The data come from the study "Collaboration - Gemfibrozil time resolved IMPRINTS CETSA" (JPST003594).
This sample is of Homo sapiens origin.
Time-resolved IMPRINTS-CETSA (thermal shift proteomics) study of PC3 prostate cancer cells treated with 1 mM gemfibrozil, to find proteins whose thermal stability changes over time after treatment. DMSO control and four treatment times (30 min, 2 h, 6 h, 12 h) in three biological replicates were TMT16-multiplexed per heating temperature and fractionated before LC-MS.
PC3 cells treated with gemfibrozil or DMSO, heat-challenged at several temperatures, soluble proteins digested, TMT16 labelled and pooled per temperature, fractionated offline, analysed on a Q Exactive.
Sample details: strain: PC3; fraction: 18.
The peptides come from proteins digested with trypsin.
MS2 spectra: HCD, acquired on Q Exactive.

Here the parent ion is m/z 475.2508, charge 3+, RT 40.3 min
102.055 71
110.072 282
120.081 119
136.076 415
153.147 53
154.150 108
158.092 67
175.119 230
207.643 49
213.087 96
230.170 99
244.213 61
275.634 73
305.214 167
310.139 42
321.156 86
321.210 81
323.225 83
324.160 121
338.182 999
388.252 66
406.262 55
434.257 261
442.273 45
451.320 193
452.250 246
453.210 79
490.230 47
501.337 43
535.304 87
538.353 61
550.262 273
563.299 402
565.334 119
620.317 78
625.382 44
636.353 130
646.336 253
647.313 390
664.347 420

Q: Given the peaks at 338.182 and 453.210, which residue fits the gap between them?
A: The spacing comes out at 115.028. That corresponds to aspartate (D), residue mass 115.027.

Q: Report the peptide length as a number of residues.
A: It has 9 residues.

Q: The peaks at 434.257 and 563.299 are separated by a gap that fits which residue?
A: A residue mass of 129.043, that of glutamate (E), matches the observed gap of 129.042.

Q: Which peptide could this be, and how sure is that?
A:
1. (+304.21)-EETIPPDYR [0.99]

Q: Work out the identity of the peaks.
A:
175.119	y1
338.182	y2
453.210	y3
550.262	y4
275.634	y4^2+
647.313	y5
324.160	y5^2+
434.257	b1
563.299	b2
664.347	b3
158.092	y1-17
321.156	y2-17
646.336	b3-18
406.262	a1
535.304	a2
636.353	a3
213.087	internal PD
310.139	internal PPD
102.055	imm(E)
136.076	imm(Y)
305.214	intact tag

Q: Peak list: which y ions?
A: y1, y2, y3, y4 and y5.

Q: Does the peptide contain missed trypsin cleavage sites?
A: No, none.